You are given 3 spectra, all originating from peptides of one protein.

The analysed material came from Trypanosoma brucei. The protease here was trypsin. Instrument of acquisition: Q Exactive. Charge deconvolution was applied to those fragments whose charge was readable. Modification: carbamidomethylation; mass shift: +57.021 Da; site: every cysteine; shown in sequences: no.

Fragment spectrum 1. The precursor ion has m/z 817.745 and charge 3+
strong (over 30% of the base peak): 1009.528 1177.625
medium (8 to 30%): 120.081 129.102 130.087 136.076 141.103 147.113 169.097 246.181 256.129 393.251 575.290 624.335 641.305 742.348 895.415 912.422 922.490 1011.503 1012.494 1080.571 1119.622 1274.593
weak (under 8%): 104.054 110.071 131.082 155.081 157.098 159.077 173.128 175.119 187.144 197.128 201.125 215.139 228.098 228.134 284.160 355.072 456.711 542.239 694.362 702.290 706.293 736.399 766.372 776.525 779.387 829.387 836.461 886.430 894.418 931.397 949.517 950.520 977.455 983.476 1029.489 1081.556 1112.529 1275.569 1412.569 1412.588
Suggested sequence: SMSVHVTSTVTGSPASSTNNLFVK
ID confidence: 99%
Fragment ions:
1177.625	y11
1009.528	y9
1011.503	b10-H2O
141.103	int PA-CO
912.422	b9-H2O
169.097	int PA
1080.571	y10
922.490	y8
147.113	y1
641.305	b6
129.102	y1-H2O
120.081	Imm-F
256.129	int SPA
742.348	b7
393.251	y3
246.181	y2
1274.593	b13
130.087	y1-NH3
1112.529	b11-H2O
159.077	int TG
542.239	b5
1029.489	b10
201.125	int VT
110.071	Imm-H
228.134	int NL
197.128	y3^2+
173.128	int VT-CO
829.387	b8
104.054	Imm-M
456.711	b9-H2O^2+
131.082	int TG-CO

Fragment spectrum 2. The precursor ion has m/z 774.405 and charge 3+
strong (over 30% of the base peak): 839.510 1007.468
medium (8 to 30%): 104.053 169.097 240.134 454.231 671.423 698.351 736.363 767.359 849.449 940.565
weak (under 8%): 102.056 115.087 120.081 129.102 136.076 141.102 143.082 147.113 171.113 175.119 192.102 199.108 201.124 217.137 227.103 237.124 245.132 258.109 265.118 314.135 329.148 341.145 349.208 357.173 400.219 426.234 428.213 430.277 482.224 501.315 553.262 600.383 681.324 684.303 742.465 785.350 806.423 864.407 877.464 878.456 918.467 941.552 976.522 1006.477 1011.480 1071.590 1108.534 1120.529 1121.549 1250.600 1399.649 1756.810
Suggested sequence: MLPENLPTDPAAMTPAAVAAALR
ID confidence: 99%
Fragment ions:
839.510	y9
671.423	y7
104.053	Imm-M
454.231	int LPEN
240.134	int PAA
940.565	y10
698.351	b6
169.097	int PA
501.315	y5
742.465	y8
600.383	y6
1071.590	y11
217.137	a2
341.145	int PEN
175.119	y1
314.135	int PTD
1108.534	b10
227.103	int PE
1011.480	b9
1250.600	b12
199.108	int PT
171.113	int AV
482.224	int PTDPA
681.324	b6-NH3
426.234	int NLPT
141.102	int PA-CO
553.262	int PTDPAA
143.082	int AA
878.456	b8-H2O
102.056	Imm-E
245.132	b2
430.277	y4
115.087	int AA-CO

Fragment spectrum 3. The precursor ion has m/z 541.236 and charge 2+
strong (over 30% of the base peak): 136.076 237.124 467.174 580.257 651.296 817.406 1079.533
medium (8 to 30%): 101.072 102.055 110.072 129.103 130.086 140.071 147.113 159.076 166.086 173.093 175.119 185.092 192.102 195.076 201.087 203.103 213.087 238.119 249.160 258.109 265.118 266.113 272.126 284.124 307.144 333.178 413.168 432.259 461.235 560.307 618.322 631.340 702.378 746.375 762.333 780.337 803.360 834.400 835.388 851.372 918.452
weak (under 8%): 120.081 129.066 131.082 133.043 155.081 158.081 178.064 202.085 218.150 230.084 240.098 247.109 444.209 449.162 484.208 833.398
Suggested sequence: ETAEAICCK
ID confidence: 99%
Fragment ions:
467.174	y3
651.296	y5
580.257	y4
129.103	y1-H2O
307.144	y2
851.372	y7
102.055	a1
147.113	y1
780.337	y6
213.087	b2-H2O
272.126	int AEA
762.333	y6-H2O
203.103	a2
130.086	y1-NH3
413.168	b4-H2O
284.124	b3-H2O
133.043	Imm-C(cam)
449.162	y3-H2O
484.208	b5-H2O

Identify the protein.
Probable calcium-transporting ATPase (TBA1, P35315).

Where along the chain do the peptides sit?
MLPENLPTDPAAMTPAAVAAALR (1-23), SMSVHVTSTVTGSPASSTNNLFVK (491-514), ETAEAICCK (629-637).

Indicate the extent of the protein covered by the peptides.
The protein has 1011 residues and they cover 56 of them (6%).